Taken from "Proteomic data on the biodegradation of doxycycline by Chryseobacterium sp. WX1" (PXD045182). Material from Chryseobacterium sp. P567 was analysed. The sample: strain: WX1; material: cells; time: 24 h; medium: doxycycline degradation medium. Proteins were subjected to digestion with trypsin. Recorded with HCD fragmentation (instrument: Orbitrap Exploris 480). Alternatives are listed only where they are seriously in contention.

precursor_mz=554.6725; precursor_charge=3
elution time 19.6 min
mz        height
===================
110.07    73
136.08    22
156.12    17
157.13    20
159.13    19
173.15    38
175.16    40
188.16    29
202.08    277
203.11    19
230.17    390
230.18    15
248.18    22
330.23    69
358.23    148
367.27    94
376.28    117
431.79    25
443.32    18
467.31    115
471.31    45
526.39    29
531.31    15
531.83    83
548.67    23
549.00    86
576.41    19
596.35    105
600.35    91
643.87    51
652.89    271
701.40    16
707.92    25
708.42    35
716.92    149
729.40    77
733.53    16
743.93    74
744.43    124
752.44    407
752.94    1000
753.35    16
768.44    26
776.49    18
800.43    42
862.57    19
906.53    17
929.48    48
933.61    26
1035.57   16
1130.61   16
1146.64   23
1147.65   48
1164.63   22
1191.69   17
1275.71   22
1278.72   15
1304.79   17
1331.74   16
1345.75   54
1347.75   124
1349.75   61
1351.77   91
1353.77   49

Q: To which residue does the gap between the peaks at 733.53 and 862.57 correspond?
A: They sit 129.04 apart, and that matches glutamate (E) (residue mass 129.04).

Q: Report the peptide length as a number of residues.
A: Number of residues: 8.

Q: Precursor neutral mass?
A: 1660.996 Da, found by subtracting 1.00728 from the m/z and multiplying the difference by 3.

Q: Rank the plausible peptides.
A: [+229.1629]-QLEEAEK[+229.1629]K[+229.1629]
Probability correct: 99%

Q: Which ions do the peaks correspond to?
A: intact tag = 230.17, a1 = 330.23, b1 = 358.23, y2++ = 367.27, y1 = 376.28, y3++ = 431.79, a2 = 443.32, y4++ = 467.31, b2 = 471.31, y5++ = 531.83, precursor-H2O+++ = 548.67, precursor-NH3+++ = 549.00, y6++ = 596.35, b3 = 600.35, b7++ = 643.87, y7++ = 652.89, a4 = 701.40, b4 = 729.40, y2 = 733.53, b5 = 800.43, y3 = 862.57, b6 = 929.48, y4 = 933.61, y6 = 1191.69, y7 = 1304.79

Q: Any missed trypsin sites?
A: Missed cleavage count: 1; located after K7.